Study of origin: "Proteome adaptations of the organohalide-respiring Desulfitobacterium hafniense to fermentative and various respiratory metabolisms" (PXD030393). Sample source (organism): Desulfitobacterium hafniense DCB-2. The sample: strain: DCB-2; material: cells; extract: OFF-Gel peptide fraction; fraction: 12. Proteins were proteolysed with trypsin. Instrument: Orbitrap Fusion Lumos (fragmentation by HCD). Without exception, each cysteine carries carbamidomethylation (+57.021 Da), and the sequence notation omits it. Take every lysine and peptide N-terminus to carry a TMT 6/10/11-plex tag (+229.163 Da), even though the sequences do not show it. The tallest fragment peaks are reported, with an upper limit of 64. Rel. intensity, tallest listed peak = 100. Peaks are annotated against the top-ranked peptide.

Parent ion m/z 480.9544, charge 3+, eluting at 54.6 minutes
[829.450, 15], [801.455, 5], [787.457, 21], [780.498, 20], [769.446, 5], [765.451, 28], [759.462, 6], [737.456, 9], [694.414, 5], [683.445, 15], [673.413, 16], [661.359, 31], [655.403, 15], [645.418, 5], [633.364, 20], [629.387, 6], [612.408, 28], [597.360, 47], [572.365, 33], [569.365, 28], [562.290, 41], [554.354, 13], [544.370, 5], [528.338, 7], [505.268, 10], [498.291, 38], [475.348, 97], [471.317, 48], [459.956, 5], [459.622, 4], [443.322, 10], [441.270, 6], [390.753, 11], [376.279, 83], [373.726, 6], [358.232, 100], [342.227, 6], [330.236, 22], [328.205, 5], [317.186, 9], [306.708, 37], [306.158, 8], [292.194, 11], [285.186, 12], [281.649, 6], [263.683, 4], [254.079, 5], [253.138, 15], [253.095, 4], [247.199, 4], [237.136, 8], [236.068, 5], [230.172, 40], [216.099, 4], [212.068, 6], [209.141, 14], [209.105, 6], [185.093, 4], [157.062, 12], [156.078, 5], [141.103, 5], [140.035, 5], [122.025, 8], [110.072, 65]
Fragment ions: [(376.279, "y1"), (475.348, "y2"), (612.408, "y3"), (306.708, "y3²⁺"), (683.445, "y4"), (342.227, "y4²⁺"), (780.498, "y5"), (390.753, "y5²⁺"), (358.232, "b1"), (505.268, "b2"), (562.290, "b3"), (661.359, "b4"), (829.450, "b6"), (441.270, "b2-CH4SO"), (498.291, "b3-CH4SO"), (597.360, "b4-CH4SO"), (694.414, "b5-CH4SO"), (765.451, "b6-CH4SO"), (330.236, "a1"), (633.364, "a4"), (801.455, "a6"), (459.622, "parent-CH4SO³⁺"), (209.105, "int. AH"), (209.141, "int. HV-CO"), (237.136, "int. HV"), (306.158, "int. PAH"), (110.072, "imm(H)"), (230.172, "tag ion"), (459.956, "parent-CH4SO³⁺ isotope")]
Interpretation: QM(ox)GVPAHVK
Reliability: confident
Also possible: none
Modified residues: oxidation on M2
Molecular formula: C58[13C]8H111N15[15N]2O16S
Monoisotopic mass: 1439.8325 Da
Explained intensity: 69%
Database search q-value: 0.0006
Species: Desulfitobacterium hafniense
Observed mass: 1439.841 Da
Order not fixed by the main ion series: none